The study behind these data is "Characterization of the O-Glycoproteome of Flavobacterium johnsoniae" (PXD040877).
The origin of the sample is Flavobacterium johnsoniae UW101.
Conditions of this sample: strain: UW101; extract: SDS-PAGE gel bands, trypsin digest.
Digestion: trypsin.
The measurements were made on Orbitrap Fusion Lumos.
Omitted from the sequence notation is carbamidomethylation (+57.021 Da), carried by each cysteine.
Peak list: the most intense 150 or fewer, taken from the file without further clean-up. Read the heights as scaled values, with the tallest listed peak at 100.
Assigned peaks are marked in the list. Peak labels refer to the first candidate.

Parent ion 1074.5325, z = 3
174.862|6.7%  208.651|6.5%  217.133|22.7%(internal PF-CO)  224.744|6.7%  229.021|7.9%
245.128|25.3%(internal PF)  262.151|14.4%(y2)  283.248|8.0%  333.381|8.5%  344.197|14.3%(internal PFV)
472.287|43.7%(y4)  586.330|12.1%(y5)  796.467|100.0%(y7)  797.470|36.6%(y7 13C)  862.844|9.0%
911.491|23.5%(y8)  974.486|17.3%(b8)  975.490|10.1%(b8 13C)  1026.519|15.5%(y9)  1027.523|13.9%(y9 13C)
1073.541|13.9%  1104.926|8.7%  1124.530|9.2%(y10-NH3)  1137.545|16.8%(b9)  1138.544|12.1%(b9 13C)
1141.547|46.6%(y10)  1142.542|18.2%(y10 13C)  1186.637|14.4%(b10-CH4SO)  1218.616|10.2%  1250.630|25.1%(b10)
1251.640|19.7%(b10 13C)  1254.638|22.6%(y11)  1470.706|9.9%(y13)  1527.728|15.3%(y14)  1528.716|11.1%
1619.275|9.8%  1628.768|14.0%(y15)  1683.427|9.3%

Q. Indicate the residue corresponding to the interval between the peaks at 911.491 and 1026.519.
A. Gap: 115.028 | Match: aspartate (D) | Residue mass: 115.027

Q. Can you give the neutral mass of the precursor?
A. 3220.576 Da, where the mass equals 3 times (m/z − 1.00728).

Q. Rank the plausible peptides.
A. KM(ox)VELLDEYIPFVTGSEIN(deam)DDPLNPISR 99%

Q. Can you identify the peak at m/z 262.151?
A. The ion y2 accounts for m/z 262.151: the last 2 residues (SR), charge 1+.

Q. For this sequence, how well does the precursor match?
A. With a calculated m/z of 1074.5356, the error comes to -2.9 ppm.

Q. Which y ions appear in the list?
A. y2, y4, y5, y7, y8, y9, y10, y11, y13, y14 and y15.